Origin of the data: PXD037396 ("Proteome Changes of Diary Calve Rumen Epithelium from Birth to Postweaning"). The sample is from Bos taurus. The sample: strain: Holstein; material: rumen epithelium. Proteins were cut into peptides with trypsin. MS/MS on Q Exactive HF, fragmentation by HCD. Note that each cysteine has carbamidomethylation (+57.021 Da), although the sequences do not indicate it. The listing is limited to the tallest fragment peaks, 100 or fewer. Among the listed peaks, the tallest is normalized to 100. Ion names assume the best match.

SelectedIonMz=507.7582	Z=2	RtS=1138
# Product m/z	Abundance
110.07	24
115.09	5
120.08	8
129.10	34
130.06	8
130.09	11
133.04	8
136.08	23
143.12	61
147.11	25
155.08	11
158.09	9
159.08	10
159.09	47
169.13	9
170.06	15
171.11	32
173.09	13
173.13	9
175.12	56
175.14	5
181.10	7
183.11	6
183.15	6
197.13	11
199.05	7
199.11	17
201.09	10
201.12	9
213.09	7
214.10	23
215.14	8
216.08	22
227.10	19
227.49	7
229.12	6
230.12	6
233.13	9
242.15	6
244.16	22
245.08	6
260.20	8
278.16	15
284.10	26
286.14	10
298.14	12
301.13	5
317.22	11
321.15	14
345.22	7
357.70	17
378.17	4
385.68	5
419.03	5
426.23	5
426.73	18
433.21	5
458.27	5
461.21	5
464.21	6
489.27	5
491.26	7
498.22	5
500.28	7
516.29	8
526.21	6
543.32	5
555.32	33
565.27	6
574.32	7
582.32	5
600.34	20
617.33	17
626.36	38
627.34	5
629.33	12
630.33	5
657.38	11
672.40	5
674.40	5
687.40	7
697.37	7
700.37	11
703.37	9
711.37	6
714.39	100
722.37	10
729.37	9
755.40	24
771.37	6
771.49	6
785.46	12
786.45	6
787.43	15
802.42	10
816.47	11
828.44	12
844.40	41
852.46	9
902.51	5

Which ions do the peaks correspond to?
{"y1": 147.11, "y2": 260.20, "y3": 317.22, "y5": 543.32, "y6": 600.34, "y7": 729.37, "y8": 844.40, "b2": 171.11, "b3": 286.14, "y1-H2O": 129.10, "y1-NH3": 130.09, "y6-H2O": 582.32, "y7-H2O": 711.37, "a2": 143.12}

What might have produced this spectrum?
GIDEGPEGLK, probability 0.99
Looks chimeric with: YPEAPPSVR, 2+, precursor 508.26. Ions: y1 175.12, y4 458.27, y5 555.32, y7 755.40, y8 852.46